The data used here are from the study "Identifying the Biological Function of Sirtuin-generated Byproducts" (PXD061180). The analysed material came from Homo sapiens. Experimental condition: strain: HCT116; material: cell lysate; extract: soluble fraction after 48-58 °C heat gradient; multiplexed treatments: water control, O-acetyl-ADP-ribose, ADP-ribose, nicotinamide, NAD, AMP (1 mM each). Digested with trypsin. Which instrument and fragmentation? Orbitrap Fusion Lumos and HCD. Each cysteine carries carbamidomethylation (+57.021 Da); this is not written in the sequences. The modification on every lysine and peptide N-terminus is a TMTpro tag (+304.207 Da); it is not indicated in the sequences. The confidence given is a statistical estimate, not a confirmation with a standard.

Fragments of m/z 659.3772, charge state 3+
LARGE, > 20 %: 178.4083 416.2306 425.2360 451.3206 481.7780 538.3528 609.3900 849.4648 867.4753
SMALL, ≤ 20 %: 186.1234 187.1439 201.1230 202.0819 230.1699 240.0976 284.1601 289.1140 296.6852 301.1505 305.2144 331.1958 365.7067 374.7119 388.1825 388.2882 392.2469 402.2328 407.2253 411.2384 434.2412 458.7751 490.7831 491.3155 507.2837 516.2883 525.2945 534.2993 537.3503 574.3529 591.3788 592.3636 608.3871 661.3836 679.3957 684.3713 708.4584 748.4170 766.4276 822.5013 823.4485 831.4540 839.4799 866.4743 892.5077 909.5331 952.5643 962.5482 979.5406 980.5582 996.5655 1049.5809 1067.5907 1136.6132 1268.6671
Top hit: SVTSSTISSNVASK (prob. 0.99)
Modified residues: only the fixed ones; Chemical formula: C71[13C]14H148N18[15N]4O30; Explained intensity: 69%; Bond coverage: 13 of 13; Taxon: Homo sapiens; Neutral mass: 1975.110 Da
Assignments: y1 451.3206, y2 538.3528, y3 609.3900, y4 708.4584, y5 822.5013, y6 909.5331, y7 996.5655, b1 392.2469, b2 491.3155, b3 592.3636, b4 679.3957, b5 766.4276, b6 867.4753, b7 980.5582, b8 1067.5907, b10 1268.6671, y3-H2O 591.3788, y3-NH3 2+ 296.6852, y6-NH3 892.5077, y7-NH3 979.5406, y11-NH3 2+ 684.3713, b3-H2O 574.3529, b4-H2O 661.3836, b5-H2O 748.4170, b6-H2O 849.4648, b7-H2O 962.5482, b8-H2O 1049.5809, b9-H2O 1136.6132, a6 839.4799, a7 952.5643, int. VT 201.1230, int. SN 202.0819, int. SSN 289.1140, int. SNV 301.1505, int. SSNV 388.1825, cleaved tag 305.2144